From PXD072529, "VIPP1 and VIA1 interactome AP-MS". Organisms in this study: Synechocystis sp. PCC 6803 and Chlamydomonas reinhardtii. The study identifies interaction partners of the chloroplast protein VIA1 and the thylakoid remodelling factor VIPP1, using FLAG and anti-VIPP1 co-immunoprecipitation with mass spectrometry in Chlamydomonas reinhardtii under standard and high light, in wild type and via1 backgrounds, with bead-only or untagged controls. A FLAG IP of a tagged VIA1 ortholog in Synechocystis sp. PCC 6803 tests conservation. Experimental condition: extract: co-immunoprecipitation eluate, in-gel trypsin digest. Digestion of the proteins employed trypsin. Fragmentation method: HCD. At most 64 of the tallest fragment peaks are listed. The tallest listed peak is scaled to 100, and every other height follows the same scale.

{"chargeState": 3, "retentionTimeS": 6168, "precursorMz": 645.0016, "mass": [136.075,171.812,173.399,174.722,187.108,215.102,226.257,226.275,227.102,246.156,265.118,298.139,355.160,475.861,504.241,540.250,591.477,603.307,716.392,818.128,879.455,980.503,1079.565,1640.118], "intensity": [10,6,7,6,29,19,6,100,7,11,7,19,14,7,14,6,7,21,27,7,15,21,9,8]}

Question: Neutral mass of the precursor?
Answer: The value is 1931.983 Da, the product of (m/z − 1.00728) and 3.

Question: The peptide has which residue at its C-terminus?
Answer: R (arginine).

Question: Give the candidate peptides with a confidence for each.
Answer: DVTIAPEQVTYIVEEAR (prob. 0.99)

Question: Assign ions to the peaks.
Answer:
| m/z | ion |
|---|---|
| 246.156 | y2 |
| 504.241 | y4 |
| 603.307 | y5 |
| 716.392 | y6 |
| 879.455 | y7 |
| 980.503 | y8 |
| 1079.565 | y9 |
| 215.102 | b2 |
| 298.139 | b3-H2O |
| 187.108 | a2 |
| 227.102 | PE internal |
| 265.118 | TY internal |
| 355.160 | PEQ internal |
| 136.075 | imm(Y) |

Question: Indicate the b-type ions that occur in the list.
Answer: b2.

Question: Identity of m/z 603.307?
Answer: Ion: y5. m/z: 603.307. Corresponds to the last 5 residues (VEEAR), charge 1+.

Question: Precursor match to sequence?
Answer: Against the calculated m/z of 645.0020, the error is -0.5 ppm.